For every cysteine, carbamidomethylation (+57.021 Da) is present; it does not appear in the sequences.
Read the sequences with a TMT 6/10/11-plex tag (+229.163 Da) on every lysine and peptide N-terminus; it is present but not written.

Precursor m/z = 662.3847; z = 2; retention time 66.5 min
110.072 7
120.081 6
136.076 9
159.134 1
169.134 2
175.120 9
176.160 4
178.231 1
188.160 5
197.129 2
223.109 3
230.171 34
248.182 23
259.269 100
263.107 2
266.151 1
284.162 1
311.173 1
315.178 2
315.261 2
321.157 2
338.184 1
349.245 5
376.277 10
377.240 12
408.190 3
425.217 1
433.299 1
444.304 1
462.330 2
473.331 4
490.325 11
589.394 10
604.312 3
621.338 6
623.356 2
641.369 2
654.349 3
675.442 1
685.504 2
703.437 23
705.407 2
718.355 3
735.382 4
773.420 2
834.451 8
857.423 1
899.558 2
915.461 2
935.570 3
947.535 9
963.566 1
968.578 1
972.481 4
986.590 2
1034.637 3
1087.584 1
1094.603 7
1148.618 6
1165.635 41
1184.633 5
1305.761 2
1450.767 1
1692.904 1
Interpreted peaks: 120.081: imm. F; 136.076: imm. Y; 175.120: y1; 230.171: whole tag; 266.151: int. PVS-H2O; 284.162: int. PVS; 311.173: y5^2+; 321.157: y2-NH3; 338.184: y2; 349.245: a1; 377.240: b1; 408.190: y3-NH3; 425.217: y3; 462.330: a2; 490.325: b2; 589.394: b3; 604.312: y5-NH3; 621.338: y5; 675.442: a4; 703.437: b4; 718.355: y6-NH3; 735.382: y6; 834.451: y7; 899.558: b6; 947.535: y8; 968.578: b7-H2O; 986.590: b7
Top candidate: FIVNPVSYR (0.99)
Modifications: only the fixed ones
Theoretical neutral mass: 1322.7550 Da
Cleavages seen: 7 of 8
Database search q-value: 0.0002
Taxon: Bacillus subtilis
Measured neutral mass: 1322.755 Da
Residues whose order the peaks leave open: P5-V6

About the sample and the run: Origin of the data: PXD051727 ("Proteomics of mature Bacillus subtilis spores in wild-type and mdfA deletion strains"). Taxonomy: Bacillus subtilis PY79. Sample details: strain: PY79; material: mature spores; extract: high pH reversed-phase peptide fraction; fraction: 7. For digestion, trypsin was used. Note that the instrument was Orbitrap Fusion.